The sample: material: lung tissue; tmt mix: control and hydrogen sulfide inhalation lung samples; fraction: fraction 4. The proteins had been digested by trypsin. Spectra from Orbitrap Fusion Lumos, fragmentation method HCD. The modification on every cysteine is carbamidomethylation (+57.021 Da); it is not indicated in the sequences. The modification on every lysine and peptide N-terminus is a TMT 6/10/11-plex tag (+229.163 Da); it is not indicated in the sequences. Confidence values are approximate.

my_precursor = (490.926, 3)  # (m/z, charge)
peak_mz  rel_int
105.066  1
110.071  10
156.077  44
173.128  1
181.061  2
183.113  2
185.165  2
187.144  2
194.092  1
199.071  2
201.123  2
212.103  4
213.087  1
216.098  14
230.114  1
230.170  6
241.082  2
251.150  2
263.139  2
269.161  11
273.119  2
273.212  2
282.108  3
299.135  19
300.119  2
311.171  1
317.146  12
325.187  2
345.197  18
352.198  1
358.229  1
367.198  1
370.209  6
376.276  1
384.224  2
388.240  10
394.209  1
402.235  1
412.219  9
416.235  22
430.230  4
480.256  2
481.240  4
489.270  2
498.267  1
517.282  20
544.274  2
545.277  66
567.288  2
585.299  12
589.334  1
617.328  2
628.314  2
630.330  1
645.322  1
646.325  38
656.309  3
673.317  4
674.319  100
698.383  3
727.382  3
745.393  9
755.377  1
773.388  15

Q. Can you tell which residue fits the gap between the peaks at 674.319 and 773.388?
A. The distance between the peaks is 99.069, which fits the residue mass of valine (V), 99.068.

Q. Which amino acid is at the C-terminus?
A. Histidine, i.e. H.

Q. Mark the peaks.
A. 156.077 (y1); 269.161 (y2); 370.209 (y3); 498.267 (y4); 585.299 (y5); 698.383 (y6); 345.197 (b1); 416.235 (b2); 545.277 (b3); 674.319 (b4); 773.388 (b5); 251.150 (y2-H2O); 352.198 (y3-H2O); 480.256 (y4-H2O); 481.240 (y4-NH3); 567.288 (y5-H2O); 656.309 (b4-H2O); 755.377 (b5-H2O); 388.240 (a2); 517.282 (a3); 646.325 (a4); 745.393 (a5); 173.128 (IS-CO internal); 183.113 (IS-H2O internal); 201.123 (IS internal); 212.103 (QT-H2O internal); 216.098 (SQ internal); 230.114 (QT internal); 299.135 (SQT-H2O internal); 317.146 (SQT internal); 430.230 (ISQT internal); 110.071 (immonium H); 230.170 (intact tag)

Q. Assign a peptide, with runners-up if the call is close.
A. DAEEVISQTIH
Confidence: secure